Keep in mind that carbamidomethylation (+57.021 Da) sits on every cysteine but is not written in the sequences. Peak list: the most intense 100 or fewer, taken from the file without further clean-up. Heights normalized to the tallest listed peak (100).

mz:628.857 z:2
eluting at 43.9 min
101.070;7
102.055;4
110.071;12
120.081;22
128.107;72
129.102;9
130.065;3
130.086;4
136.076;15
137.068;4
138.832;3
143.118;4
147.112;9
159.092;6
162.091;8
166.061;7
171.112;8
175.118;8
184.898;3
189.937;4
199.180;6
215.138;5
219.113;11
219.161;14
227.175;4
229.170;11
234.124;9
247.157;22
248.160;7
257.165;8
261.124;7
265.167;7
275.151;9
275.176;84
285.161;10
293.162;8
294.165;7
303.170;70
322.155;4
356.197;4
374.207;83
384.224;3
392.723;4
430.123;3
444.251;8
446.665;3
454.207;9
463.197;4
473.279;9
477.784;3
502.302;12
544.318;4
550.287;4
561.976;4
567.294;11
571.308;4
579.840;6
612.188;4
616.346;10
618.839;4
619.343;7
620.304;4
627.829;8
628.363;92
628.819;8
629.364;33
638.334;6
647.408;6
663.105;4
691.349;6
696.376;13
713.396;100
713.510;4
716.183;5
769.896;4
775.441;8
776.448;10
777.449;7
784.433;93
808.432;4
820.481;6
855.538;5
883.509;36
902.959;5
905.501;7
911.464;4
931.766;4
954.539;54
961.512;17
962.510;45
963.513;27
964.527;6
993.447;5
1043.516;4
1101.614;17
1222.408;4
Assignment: (+42.01)-LFAVAPNQNLK - 0.99
Matched intensity: 56% | Protein's organism: Homo sapiens
Labelled peaks: 101.070 = immonium Q, 120.081 = immonium F, 128.107 = a1, 129.102 = y1-18, 130.086 = y1-17, 143.118 = AV-28 internal, 147.112 = y1, 171.112 = AV internal, 219.113 = FA internal, 275.176 = a2, 285.161 = b2-18, 303.170 = b2, 356.197 = b3-18, 374.207 = b3, 392.723 = y7^2+, 454.207 = PNQN internal, 473.279 = b4, 477.784 = y9^2+, 502.302 = y4, 544.318 = b5, 567.294 = PNQNL internal, 616.346 = y5, 696.376 = y6-17, 713.396 = y6, 784.433 = y7, 883.509 = y8, 954.539 = y9, 1101.614 = y10

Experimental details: This one is from Homo sapiens. Proteins were subjected to digestion with trypsin. Fragment ions were generated by HCD.